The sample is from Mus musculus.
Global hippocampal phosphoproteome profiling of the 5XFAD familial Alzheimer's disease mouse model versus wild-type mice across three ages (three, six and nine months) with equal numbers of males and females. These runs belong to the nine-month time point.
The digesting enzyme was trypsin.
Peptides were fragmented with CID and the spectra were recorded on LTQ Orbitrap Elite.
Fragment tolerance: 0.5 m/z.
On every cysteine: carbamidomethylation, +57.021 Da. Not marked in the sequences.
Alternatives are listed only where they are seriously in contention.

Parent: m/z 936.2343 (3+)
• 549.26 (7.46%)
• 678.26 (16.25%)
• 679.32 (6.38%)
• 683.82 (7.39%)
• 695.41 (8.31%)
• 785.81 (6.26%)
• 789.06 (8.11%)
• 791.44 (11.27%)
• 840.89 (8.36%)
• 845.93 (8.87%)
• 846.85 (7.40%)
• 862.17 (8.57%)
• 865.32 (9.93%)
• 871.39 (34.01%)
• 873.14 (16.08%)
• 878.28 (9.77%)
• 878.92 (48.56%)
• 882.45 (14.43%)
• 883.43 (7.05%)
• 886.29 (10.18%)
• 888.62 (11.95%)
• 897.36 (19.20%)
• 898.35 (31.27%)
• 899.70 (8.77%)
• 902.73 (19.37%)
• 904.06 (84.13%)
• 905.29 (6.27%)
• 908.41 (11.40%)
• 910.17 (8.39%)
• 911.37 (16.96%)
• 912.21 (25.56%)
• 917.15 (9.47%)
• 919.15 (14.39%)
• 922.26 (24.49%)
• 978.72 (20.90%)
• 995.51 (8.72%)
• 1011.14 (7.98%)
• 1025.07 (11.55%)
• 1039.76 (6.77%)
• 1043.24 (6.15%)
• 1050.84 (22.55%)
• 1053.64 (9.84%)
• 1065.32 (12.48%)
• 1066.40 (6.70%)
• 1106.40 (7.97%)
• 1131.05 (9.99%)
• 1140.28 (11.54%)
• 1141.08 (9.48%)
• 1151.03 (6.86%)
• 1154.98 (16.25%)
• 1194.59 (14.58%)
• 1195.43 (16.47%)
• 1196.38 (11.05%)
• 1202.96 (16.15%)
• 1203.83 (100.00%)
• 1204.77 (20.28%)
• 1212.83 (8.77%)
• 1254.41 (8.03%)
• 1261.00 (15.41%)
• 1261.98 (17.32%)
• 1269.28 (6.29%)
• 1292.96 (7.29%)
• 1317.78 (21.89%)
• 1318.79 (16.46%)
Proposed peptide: LLQSFSGLKSATHLLILLIRLWQR [highly likely]
Elemental formula: C132H220N36O31 | Calculated monoisotopic mass: 2805.6745 Da | Intensity explained: 9% | Bonds covered: 5 of 23 | From protein: Protein PTHB1 (Bbs9, Q811G0) | Organism: Mus musculus | Residues whose order the peaks leave open: L1-K9, S10-I16, R20-R24
Peaks accounted for:
mz,ion
549.26,y8^2
871.39,y6
912.21,b17^2
917.15,y15^2
1025.07,b19^2